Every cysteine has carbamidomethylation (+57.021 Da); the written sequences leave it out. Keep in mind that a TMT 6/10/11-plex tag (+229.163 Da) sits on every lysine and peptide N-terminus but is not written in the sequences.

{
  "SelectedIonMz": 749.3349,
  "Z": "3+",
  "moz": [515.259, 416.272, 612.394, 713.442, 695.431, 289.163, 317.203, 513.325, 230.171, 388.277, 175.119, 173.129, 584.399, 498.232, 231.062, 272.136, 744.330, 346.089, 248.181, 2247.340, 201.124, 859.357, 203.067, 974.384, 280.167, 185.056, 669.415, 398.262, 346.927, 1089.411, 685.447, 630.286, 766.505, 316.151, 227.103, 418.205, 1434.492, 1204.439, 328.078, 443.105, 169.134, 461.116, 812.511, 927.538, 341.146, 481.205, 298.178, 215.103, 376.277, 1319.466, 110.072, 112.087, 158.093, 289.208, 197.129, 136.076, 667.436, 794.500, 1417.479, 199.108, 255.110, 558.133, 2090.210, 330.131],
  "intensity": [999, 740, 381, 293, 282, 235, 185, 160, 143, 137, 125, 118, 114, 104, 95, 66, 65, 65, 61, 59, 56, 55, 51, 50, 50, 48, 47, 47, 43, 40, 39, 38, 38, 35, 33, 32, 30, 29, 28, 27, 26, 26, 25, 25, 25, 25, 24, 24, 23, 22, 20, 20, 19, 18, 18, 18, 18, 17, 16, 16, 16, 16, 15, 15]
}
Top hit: SVPVTVDDDDDDNDPENR (99%)
Mods: only the fixed ones
Calculated monoisotopic mass: 2244.9821 Da
Mass error: +0.3 ppm
Share of listed intensity explained: 91%
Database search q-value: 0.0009
Species: Homo sapiens
Precursor neutral mass: 2244.983 Da
Order not shown by the fragments: none
Fragment matches:
112.087,imm(R-NH3)
158.093,y1-NH3+
169.134,VP-CO internal
173.129,VT-CO internal
175.119,y1+
197.129,VP internal
199.108,PE-CO internal
201.124,VT internal
203.067,DD-CO internal
215.103,VD internal
227.103,PE internal
230.171,tag ion
231.062,DD internal
272.136,y2-NH3+
280.167,PVT-H2O internal
289.163,y2+
289.208,a1+
298.178,PVT internal
316.151,TVD internal
317.203,b1+
330.131,VDD internal
341.146,PEN internal
346.089,DDD internal
388.277,a2+
398.262,b2-H2O+
416.272,b2+
418.205,y3+
461.116,DDDD internal
498.232,y4-NH3+
513.325,b3+
515.259,y4+
584.399,a4+
612.394,b4+
630.286,y5+
685.447,a5+
695.431,b5-H2O+
713.442,b5+
744.330,y6+
794.500,b6-H2O+
812.511,b6+
859.357,y7+
927.538,b7+
974.384,y8+
1089.411,y9+
1204.439,y10+
1319.466,y11+
1417.479,y12-NH3+
1434.492,y12+

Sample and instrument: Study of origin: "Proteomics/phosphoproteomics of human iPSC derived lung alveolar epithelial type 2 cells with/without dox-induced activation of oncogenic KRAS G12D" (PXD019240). organism=Homo sapiens. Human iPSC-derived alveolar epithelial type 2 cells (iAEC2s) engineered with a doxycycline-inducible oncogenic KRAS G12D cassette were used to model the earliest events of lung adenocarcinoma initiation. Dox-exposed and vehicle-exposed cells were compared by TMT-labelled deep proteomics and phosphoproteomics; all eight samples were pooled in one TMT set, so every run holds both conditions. Sample conditions: strain: iPSC line with NKX2-1 GFP and SFTPC tdTomato reporters; material: iPSC-derived alveolar epithelial type 2 cells; genotype: doxycycline-inducible KRAS G12D in AAVS1; extract: whole proteome; tmt mix: doxycycline vs vehicle. The proteins were cleaved with trypsin. Instrument: Q Exactive HF-X. Processing: isotope clusters collapsed and converted to charge 1; other peaks left as measured.